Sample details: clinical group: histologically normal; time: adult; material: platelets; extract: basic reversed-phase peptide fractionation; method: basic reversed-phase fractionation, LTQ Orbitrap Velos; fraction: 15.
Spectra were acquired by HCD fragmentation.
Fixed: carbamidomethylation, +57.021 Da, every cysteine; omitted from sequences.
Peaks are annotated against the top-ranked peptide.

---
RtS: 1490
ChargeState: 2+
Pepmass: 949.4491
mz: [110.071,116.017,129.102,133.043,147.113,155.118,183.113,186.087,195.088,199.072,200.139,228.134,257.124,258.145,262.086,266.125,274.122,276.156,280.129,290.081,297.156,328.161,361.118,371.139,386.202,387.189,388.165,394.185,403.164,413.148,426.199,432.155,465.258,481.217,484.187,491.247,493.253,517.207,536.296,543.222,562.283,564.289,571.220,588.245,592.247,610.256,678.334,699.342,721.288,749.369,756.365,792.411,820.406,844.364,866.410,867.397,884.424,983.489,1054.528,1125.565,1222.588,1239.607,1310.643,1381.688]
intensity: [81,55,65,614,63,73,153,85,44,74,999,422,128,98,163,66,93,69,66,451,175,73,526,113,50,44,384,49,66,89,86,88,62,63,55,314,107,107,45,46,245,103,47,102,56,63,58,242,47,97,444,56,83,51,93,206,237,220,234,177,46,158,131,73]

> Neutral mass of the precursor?
1896.884 Da, which is the difference m/z − 1.00728 multiplied by 2.

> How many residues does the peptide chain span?
18 residues in total.

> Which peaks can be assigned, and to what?
  147.113 y_1
  276.156 y_2
  491.247 y_4
  562.283 y_5
  699.342 y_6
  756.365 y_7
  884.424 y_8
  983.489 y_9
  1054.528 y_10
  1125.565 y_11
  1239.607 y_12
  1310.643 y_13
  1381.688 y_14
  228.134 b_2
  388.165 b_3
  517.207 b_4
  588.245 b_5
  844.364 b_8
  129.102 y_1-H2O
  258.145 y_2-H2O
  386.202 y_3-H2O
  387.189 y_3-NH3
  866.410 y_8-H2O
  867.397 y_8-NH3
  1222.588 y_12-NH3
  371.139 b_3-NH3
  571.220 b_5-NH3
  200.139 a_2
  186.087 int(AN)
  195.088 int(GH)
  257.124 int(AAN)
  262.086 int(CE-CO)
  266.125 int(GHA)
  274.122 int(LC)
  290.081 int(CE)
  328.161 int(AANA)
  361.118 int(CEA)
  394.185 int(QGHA)
  403.164 int(LCE)
  432.155 int(CEAA)
  110.071 imm. H
  133.043 imm. C(cam)

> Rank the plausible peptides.
NLCEAANAAVQGHASQEK - 0.99

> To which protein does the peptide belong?
Talin-1 (TLN1, Q9Y490), residues 2406 to 2423.

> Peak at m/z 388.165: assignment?
At m/z 388.165: b_3, corresponding to the first 3 residues (NLC), charge 1+.

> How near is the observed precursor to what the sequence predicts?
The mass error is +4.6 ppm, as the calculated m/z is 949.4447.

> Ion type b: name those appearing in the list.
b2, b3, b4, b5 and b8.